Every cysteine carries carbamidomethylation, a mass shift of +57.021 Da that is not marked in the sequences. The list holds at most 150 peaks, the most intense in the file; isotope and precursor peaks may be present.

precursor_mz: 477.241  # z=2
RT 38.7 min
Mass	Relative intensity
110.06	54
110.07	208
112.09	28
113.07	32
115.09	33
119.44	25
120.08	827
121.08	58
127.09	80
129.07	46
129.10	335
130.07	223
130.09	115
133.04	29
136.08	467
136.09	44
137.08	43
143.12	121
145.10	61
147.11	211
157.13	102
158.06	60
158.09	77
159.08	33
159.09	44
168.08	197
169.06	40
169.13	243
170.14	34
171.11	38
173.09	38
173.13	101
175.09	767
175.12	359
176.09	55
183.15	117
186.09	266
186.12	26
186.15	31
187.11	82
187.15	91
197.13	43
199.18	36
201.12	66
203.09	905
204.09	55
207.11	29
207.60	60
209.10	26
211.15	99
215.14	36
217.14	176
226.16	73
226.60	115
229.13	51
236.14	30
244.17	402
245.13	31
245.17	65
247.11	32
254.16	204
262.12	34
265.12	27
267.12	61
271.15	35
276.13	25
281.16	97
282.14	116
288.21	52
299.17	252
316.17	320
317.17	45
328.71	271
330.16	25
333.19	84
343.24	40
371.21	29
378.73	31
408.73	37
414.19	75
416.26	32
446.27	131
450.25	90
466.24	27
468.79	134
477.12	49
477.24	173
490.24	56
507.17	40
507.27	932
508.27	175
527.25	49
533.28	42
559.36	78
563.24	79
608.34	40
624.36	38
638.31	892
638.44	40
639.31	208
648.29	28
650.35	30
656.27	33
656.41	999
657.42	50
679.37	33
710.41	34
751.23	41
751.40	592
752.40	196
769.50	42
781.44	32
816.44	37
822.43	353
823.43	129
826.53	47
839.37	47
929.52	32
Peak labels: 175.12 is y1, 450.25 is y4, 507.27 is y5, 638.31 is y6, 751.40 is y7, 822.43 is y8, 203.09 is b2, 316.17 is b3, 158.09 is y1-NH3, 229.13 is y2-NH3, 490.24 is y5-NH3, 175.09 is a2, 477.24 is precursor(2+), 217.14 is internal LM-CO, 245.13 is internal LM, 262.12 is internal GGF, 112.09 is immonium R-NH3, 120.08 is immonium F, 121.08 is immonium F 13C, 176.09 is a2 13C, 204.09 is b2 13C, 317.17 is b3 13C, 508.27 is y5 13C, 639.31 is y6 13C, 752.40 is y7 13C, 823.43 is y8 13C
Call: MALMGGFAR - very strong, 99%
Modifications: none | Molecular formula: C41H68N12O10S2 | Monoisotopic mass: 952.4623 Da | Matched intensity: 47% | Protein: ATP synthase epsilon chain, chloroplastic (atpE, P09468) | Measured neutral mass: 952.467 Da | Peptide ends: one end was not made by the enzyme

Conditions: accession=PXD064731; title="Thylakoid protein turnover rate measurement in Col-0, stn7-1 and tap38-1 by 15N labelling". The sample was prepared from Arabidopsis thaliana. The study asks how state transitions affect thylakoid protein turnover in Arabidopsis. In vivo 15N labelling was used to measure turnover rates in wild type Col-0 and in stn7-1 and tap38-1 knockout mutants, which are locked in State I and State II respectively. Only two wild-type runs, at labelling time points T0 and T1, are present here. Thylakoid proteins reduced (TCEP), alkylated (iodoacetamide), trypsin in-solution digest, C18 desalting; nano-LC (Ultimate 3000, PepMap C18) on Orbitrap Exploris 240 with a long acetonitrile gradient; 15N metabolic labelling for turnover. Sample details: strain: Col-0; genotype: wild type; treatment: 15N metabolic labelling. Peptides were produced with trypsin as the protease. Fragmentation: HCD; instrument: Orbitrap Exploris 240.